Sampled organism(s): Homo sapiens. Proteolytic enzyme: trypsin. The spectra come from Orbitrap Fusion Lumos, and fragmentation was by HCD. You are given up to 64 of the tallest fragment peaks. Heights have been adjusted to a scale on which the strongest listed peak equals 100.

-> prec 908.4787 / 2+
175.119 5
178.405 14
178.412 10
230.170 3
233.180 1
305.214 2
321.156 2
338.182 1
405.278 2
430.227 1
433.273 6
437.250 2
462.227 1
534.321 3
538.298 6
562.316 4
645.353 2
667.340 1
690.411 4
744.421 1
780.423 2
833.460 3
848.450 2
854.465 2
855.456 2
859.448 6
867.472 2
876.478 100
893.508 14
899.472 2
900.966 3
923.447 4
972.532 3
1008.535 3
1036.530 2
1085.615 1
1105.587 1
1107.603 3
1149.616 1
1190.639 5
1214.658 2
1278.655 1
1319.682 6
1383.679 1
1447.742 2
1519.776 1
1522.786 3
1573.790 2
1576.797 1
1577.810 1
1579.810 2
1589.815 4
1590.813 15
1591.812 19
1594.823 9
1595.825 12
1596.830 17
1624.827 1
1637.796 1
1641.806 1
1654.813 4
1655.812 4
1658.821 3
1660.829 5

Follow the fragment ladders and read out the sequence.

With a charge of 2+, the precursor at m/z 908.4787 amounts to 1814.943 Da as a neutral molecule.

y series, reading in from the C-terminus, initial value water plus a proton (19.018):
y1 175.119: +156.101 = R
y2 338.182: +163.063 = Y
y3 437.250: +99.068 = V
y4 538.298: +101.048 = T
y5 667.340: +129.042 = E
y6 780.423: +113.083 = L/I
y7 893.508: +113.085 = L/I
y8 1008.535: +115.027 = D
y9 1107.603: +99.068 = V
y11 1383.679: +276.076 = perhaps E + M(+15.99) (order unknown)
Last y ion to MH+: 432.27 = Q with the terminal +304.21

b-ion ladder, read starting at the N-terminus, from a single proton (1.007):
b1 433.273: +432.266 = Q with the terminal +304.21
b2 562.316: +129.043 = E
b? 923.447: +361.131 = residues not identified by this step
b? 1036.530: +113.083 = L/I
b? 1149.616: +113.086 = L/I
b? 1278.655: +129.039 = E

Across the two ladders, b 562.316 to the complement of y 1107.603: 147.04 = M(+15.99)

Peptide match [TMTpro]-QEM[Oxidation]VDIIETVYR; calc. mass 1814.941 Da. These steps cannot tell L from I.

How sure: confident, 99%
Assignments:
- y7-17, 876.48
- y7, 893.51
- y4, 538.30
- b1, 433.27
- b5-64, 859.45
- y11-64, 1319.68
- y10-64, 1190.64
- y1, 175.12
- b2, 562.32
- b5, 923.45
- y8, 1008.54
- y9, 1107.60
- b6-64, 972.53
- a2, 534.32
- b6, 1036.53
- y6, 780.42
- y2-17, 321.16
- intact tag, 305.21
- parent-18^2+, 899.47
- a1, 405.28
- b8-64, 1214.66
- b3-64, 645.35
- y3, 437.25
- b7-64, 1085.62
- y11, 1383.68
- y5, 667.34
- b7, 1149.62
- y2, 338.18
- b4-64, 744.42
- b8, 1278.66